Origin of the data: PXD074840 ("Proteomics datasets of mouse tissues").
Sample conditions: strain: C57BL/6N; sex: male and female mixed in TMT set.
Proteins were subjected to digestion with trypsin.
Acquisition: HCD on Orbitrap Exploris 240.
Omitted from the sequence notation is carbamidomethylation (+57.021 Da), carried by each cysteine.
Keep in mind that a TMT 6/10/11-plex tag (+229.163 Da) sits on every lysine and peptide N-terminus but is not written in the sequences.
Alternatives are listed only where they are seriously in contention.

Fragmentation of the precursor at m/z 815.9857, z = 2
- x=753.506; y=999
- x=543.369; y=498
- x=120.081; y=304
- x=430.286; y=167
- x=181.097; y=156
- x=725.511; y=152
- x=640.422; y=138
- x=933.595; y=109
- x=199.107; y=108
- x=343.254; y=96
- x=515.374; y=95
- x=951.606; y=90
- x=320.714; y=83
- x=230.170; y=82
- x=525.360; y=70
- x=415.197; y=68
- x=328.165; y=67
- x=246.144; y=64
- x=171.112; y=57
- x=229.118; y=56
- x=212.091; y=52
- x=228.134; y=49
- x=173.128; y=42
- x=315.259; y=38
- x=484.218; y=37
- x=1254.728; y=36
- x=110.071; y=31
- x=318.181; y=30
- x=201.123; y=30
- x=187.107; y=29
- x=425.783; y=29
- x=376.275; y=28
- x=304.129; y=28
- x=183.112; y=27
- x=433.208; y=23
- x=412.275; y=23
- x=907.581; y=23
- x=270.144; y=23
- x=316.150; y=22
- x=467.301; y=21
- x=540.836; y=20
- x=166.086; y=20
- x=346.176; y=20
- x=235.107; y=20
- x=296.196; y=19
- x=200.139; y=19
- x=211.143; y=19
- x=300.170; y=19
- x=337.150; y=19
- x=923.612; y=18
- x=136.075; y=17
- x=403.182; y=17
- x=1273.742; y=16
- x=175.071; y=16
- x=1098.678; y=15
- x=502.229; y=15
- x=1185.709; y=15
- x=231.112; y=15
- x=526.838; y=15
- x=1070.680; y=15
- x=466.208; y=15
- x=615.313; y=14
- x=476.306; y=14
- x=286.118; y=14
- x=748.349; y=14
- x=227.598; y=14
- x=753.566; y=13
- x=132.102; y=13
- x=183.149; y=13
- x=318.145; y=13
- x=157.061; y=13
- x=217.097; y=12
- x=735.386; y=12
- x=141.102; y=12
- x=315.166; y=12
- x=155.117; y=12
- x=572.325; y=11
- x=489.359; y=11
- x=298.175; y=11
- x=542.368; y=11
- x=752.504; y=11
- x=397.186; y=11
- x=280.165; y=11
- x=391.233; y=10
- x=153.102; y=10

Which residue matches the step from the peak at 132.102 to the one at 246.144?
A gap of 114.042 fits asparagine (N), residue mass 114.043.

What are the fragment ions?
120.081	imm F
132.102	y1
157.061	internal SS-H2O
171.112	internal PT-CO
173.128	internal SL-CO
175.071	internal SS
181.097	internal PT-H2O
183.112	internal SL-H2O
183.149	internal LP-CO
199.107	internal PT
201.123	internal SL
211.143	internal LP
217.097	internal FS-H2O
228.134	y2-H2O
229.118	y2-NH3
230.170	intact tag
235.107	internal FS
246.144	y2
280.165	internal SLP-H2O
298.175	internal SLP
315.166	internal SLN
315.259	a1
328.165	internal PTF-H2O
343.254	b1
346.176	internal PTF
412.275	b2-H2O
430.286	b2
433.208	internal PTFS
515.374	a3
525.360	b3-H2O
543.369	b3
640.422	b4
725.511	a5
753.506	b5
923.612	a7
933.595	b7-H2O
951.606	b7
1070.680	a8
1098.678	b8
1185.709	b9
1254.728	b10-H2O

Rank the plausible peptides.
ISLPLPTFSSLNL, 0.99

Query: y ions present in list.
y1 and y2.

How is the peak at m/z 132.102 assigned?
The signal at m/z 132.102 is annotated y1: the last residue (L), charge 1+.

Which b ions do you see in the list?
b1, b2, b3, b4, b5, b7, b8 and b9.